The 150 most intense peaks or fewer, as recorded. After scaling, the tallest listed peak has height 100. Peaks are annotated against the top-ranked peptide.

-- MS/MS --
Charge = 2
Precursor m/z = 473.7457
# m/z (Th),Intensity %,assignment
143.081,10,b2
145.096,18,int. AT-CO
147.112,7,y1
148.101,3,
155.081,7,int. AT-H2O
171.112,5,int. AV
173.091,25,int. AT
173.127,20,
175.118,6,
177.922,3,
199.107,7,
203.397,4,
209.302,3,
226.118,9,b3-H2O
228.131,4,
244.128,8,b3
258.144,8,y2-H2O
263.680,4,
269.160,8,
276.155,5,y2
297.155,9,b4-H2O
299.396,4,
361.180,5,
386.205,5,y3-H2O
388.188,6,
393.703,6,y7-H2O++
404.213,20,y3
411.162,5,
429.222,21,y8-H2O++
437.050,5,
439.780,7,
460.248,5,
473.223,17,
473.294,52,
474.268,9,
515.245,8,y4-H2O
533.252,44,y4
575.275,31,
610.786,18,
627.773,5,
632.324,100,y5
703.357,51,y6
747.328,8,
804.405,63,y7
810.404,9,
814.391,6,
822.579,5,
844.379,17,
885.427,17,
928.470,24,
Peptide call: AATAVEQEK [0.99]
Modifications: none | Formula: C39H67N11O16 | Precursor error: +0.1 ppm | Share of listed intensity explained: 58% | From protein: BAG family molecular chaperone regulator 2 (BAG2, O95816) | Position in protein: 45-53 | Taxon: Homo sapiens | Measured neutral mass: 945.477 Da | Cleavage: one end was not made by the enzyme | Order taken from the database: none

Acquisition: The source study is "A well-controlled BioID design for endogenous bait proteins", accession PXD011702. Organism of origin: Homo sapiens. Recorded for this sample: strain: HCT116; material: cells; treatment: doxorubicin and biotin; dose: doxorubicin 1 µM; biotin 50 µM; time: 24 h; medium: McCoy's 5A with dialyzed FBS; extract: streptavidin enrichment of biotinylated proteins. The protein sample was treated with trypsin for digestion. Acquisition instrument: Q Exactive. Peaks come from MaxQuant's processed lists, in which most multiply charged fragments are given as 1+.